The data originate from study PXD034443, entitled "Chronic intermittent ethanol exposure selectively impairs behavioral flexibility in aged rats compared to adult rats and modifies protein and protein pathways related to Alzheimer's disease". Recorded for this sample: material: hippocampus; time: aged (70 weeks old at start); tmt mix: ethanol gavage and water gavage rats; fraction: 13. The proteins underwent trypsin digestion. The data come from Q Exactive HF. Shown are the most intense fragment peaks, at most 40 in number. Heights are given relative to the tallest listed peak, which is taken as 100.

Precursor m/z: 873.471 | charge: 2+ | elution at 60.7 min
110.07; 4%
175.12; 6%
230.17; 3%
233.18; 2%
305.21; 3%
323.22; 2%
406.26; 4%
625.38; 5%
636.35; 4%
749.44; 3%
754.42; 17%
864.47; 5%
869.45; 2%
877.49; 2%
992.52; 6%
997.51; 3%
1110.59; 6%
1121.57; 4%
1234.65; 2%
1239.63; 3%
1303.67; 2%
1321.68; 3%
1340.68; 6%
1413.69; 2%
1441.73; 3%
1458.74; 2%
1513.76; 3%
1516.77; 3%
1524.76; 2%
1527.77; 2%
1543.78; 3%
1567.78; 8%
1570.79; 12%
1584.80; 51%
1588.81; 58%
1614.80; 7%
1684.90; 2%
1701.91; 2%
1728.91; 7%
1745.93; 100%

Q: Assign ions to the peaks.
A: y(1) at 175.12, y(5) at 625.38, y(6) at 754.42, y(7) at 869.45, y(8) at 997.51, y(9) at 1110.59, y(10) at 1239.63, y(11) at 1340.68, b(1) at 406.26, b(3) at 636.35, b(4) at 749.44, b(5) at 877.49, b(6) at 992.52, b(7) at 1121.57, b(8) at 1234.65, b(9) at 1321.68, b(10) at 1458.74, b(9)-18 at 1303.67, precursor-18(2+) at 864.47, precursor at 1745.93, Imm-H at 110.07, whole tag at 305.21

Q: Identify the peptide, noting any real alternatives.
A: [TMTpro]-TTELQDELSHLR
How sure: 99%

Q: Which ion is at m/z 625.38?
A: Assignment for m/z 625.38: y(5), i.e. the last 5 residues (LSHLR), charge 1+.

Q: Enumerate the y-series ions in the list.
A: y1, y5, y6, y7, y8, y9, y10 and y11.

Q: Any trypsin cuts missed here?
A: Zero missed sites.